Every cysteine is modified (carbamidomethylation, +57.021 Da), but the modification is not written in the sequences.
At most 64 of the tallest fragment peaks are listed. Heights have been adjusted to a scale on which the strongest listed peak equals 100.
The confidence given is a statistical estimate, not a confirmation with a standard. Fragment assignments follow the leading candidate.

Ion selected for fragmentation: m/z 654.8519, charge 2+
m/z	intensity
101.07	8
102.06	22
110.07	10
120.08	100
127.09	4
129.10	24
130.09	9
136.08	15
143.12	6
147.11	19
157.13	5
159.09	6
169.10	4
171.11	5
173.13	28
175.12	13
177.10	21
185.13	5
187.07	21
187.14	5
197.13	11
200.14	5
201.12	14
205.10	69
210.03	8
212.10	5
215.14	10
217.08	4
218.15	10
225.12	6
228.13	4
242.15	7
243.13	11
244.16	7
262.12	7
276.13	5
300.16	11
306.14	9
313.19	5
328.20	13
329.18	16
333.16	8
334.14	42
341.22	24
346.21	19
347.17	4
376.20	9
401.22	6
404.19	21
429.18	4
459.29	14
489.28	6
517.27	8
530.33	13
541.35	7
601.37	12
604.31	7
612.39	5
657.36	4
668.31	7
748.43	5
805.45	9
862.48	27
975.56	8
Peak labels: 101.07 [imm(Q)], 102.06 [imm(E)], 120.08 [imm(F)], 129.10 [y1-H2O], 130.09 [y1-NH3], 143.12 [int LG-CO], 147.11 [y1], 157.13 [int AI-CO], 171.11 [int LG], 177.10 [a2], 185.13 [int AI], 187.07 [int GE], 200.14 [y2-H2O], 201.12 [y2-NH3], 205.10 [b2], 215.14 [int EL-CO], 218.15 [y2], 225.12 [int EL-H2O], 228.13 [int LGG], 242.15 [int IQ], 243.13 [int EL], 262.12 [int GGF], 276.13 [int GFA], 300.16 [int GEL], 306.14 [a3], 313.19 [int AIQ], 328.20 [y3-H2O], 329.18 [y3-NH3], 333.16 [int GGFA], 334.14 [b3], 346.21 [y3], 347.17 [int GFAA], 459.29 [y4], 530.33 [y5], 601.37 [y6], 748.43 [y7], 805.45 [y8], 862.48 [y9], 975.56 [y10]
Peptide call: FGELGGFAAIQAK
Estimated probability: 0.99
Chemical formula: C61H93N15O17
Bonds covered: 11 of 12
Source protein: Ubiquitin carboxyl-terminal hydrolase 24 (USP24, Q9UPU5)
Location: 288-300
Protein's organism: Homo sapiens
Observed mass: 1307.689 Da

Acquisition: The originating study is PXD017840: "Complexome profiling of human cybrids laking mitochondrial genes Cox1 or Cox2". The sample is from Homo sapiens. Sample details: run type: fraction series; strain: 143B osteosarcoma-derived cybrid; genotype: lacking mitochondrial MT-CO1 (Cox1); extract: blue-native gel slice, in-gel tryptic digest; fraction: 32. Proteolysis was carried out with trypsin. Measured on Q Exactive (HCD).